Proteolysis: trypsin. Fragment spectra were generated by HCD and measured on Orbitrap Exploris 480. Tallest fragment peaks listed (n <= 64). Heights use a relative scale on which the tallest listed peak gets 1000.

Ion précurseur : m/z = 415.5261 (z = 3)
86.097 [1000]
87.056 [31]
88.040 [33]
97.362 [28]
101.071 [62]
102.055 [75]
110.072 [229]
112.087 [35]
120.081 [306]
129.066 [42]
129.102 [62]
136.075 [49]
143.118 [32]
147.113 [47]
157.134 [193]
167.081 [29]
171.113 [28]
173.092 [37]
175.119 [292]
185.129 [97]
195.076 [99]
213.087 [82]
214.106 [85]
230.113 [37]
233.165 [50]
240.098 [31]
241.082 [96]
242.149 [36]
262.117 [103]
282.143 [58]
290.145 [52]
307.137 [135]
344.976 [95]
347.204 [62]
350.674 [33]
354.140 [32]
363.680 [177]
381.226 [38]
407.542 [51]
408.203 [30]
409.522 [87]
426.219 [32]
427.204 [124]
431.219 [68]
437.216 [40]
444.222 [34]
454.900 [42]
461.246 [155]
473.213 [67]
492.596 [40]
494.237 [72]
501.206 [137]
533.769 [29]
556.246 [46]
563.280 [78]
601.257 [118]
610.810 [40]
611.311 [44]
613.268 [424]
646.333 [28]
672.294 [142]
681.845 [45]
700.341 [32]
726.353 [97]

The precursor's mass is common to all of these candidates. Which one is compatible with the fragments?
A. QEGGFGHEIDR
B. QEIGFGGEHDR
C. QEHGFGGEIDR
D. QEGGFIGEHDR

Candidate D: QEGGFIGEHDR.

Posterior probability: 0.99
Fragment matches:
y1	175.119
y2	290.145
y3	427.204
y3++	214.106
y4	556.246
y5	613.268
y5++	307.137
y6	726.353
y6++	363.680
y7++	437.216
y9++	494.237
b2-H2O	240.098
b2-NH3	241.082
b4-H2O	354.140
b5-H2O	501.206
b7-NH3	672.294
a1	101.071
a2	230.113
parent-H2O+++	409.522
IG-CO internal	143.118
IG internal	171.113
GGF internal	262.117
imm L/I	86.097
imm D	88.040
imm E	102.055
imm H	110.072
imm R-NH3	112.087
imm F	120.081